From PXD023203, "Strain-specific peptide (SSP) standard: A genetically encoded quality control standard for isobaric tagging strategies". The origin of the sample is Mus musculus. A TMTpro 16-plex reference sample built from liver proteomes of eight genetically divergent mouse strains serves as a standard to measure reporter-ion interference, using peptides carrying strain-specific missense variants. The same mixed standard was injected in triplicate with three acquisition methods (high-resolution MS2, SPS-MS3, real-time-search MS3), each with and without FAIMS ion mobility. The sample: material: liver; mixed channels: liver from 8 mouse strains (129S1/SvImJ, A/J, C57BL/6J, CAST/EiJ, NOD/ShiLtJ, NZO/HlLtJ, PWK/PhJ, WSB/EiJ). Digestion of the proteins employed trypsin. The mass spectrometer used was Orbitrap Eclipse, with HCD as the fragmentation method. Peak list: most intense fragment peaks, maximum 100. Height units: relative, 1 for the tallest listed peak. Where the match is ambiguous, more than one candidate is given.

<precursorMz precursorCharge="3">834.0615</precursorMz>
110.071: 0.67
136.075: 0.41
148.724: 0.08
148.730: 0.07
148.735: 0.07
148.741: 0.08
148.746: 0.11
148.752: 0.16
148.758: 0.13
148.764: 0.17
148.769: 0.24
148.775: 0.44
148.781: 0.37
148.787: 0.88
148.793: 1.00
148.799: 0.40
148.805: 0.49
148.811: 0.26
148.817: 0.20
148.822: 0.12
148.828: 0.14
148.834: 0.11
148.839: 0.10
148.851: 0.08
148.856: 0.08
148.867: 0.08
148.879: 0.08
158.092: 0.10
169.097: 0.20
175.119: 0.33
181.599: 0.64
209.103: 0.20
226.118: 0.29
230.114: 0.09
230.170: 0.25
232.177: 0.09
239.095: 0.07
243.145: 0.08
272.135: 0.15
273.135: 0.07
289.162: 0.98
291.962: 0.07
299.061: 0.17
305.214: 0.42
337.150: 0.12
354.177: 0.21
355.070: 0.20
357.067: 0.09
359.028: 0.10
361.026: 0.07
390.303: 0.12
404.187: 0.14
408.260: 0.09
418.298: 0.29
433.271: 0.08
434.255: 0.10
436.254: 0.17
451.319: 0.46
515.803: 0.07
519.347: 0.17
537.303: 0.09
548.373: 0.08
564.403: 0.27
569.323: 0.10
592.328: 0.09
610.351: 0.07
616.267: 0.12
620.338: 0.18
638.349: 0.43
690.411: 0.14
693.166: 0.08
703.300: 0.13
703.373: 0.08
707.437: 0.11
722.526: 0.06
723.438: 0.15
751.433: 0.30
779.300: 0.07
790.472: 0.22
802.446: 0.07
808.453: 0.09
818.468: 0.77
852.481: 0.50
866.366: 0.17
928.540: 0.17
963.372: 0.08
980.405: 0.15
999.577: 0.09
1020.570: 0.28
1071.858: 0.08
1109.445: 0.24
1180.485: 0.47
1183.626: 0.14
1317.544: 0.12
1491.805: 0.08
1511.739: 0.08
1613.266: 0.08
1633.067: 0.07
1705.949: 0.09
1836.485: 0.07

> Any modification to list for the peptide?
Yes, this peptide carries a TMTpro tag on the N-terminus.

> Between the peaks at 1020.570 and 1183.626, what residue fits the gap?
Between the peaks lies a gap of 163.056, matching tyrosine (Y), for which the residue mass is 163.063.

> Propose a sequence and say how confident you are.
- (+304.21)-MTTLTPAYHAENYSPDDNR, 99%

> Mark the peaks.
y2	289.162
imm(H)	110.071
b5	852.481
y10	1180.485
b3	638.349
intact tag	305.214
imm(Y)	136.075
y1	175.119
b4	751.433
b7	1020.570
y9	1109.445
b3-H2O	620.338
b1	436.254
y7	866.366
a4	723.438
y8	980.405
y2-NH3	272.135
b8	1183.626
y3	404.187
y6	703.300
y5	616.267
y11	1317.544
y1-NH3	158.092
b2	537.303
a1	408.260
y8-NH3	963.372
a3	610.351
Probable second peptide in the scan: (+304.21)-ITNGQPQQTTGAASGGYIK(+304.21), charge 3, m/z 834.13; its peaks: y1 451.319, b2 519.347, y2 564.403, b4 690.411, b5 818.468, y6 928.540, y7 999.577